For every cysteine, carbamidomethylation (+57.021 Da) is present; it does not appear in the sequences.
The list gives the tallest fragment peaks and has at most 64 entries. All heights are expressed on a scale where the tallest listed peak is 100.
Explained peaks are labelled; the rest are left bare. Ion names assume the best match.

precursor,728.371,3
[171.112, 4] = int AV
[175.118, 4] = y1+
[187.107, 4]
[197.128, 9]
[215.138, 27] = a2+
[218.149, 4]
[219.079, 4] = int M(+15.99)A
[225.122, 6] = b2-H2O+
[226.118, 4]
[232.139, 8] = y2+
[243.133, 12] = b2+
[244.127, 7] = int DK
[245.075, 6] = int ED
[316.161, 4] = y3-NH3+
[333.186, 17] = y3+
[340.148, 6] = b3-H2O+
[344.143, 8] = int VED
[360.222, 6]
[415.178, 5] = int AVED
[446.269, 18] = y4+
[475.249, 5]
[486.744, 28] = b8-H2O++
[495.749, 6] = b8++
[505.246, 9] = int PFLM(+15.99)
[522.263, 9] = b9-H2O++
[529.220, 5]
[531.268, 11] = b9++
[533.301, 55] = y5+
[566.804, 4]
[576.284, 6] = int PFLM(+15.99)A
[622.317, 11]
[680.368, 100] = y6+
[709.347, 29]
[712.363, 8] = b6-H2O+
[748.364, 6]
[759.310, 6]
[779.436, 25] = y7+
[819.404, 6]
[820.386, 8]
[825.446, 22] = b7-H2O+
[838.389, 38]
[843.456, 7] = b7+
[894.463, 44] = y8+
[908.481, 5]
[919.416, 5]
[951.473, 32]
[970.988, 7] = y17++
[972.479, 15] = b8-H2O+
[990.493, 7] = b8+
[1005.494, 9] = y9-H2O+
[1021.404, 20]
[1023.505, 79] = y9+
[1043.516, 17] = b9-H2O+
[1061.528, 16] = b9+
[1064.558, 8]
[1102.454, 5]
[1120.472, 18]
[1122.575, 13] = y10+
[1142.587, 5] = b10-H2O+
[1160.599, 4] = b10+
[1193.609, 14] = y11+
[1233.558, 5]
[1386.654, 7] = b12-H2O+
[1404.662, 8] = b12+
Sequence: EIDKPFLM(+15.99)AVEDVFSITGR
Certainty: very high, 99%
Modified residues: oxidation on M8 | Molecular formula: C98H155N23O31S | Measured neutral mass: 2182.091 Da | Order taken from the database: E1-I2, D3-L7

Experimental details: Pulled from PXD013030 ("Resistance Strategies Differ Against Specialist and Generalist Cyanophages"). Recorded for this sample: organism: Synechococcus; treatment: cyanophage infection. The proteins were cleaved with trypsin. MS/MS on Q Exactive, fragmentation by HCD.